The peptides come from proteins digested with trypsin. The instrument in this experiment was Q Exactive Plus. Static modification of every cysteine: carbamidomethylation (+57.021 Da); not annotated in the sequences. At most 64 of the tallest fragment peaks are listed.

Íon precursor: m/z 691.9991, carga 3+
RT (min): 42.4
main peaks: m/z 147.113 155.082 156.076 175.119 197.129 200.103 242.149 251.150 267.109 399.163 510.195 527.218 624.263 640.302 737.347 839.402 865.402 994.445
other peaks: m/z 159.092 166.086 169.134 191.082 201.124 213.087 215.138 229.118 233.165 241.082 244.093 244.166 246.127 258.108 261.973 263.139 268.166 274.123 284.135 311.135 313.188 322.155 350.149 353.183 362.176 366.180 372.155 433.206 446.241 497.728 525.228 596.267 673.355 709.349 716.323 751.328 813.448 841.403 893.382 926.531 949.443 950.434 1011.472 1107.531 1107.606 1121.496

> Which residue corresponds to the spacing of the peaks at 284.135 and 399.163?
A residue mass of 115.027, that of aspartate (D), matches the observed gap of 115.028.

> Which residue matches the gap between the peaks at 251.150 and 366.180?
The step is 115.030; aspartate (D) has residue mass 115.027 and matches it.

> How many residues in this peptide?
The peptide is 17 residues long.

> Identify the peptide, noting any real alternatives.
LHDEEIQELQAQIQDQH
Estimated confidence: high

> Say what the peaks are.
b5 624.263, b8 994.445, b6 737.347, y1 156.076, internal IQ 242.149, b7 865.402, y2-17 267.109, b2 251.150, y3 399.163, y7 839.402, y4-17 510.195, y5 640.302, y4 527.218, internal QA 200.103, y8-17 950.434, internal QE 258.108, y2 284.135, a6 709.349, y3-18^2+ 191.082, b9 1107.531, b3 366.180, b8^2+ 497.728, b7^2+ 433.206, internal QD 244.093, y8-18 949.443, internal LQA 313.188, a5 596.267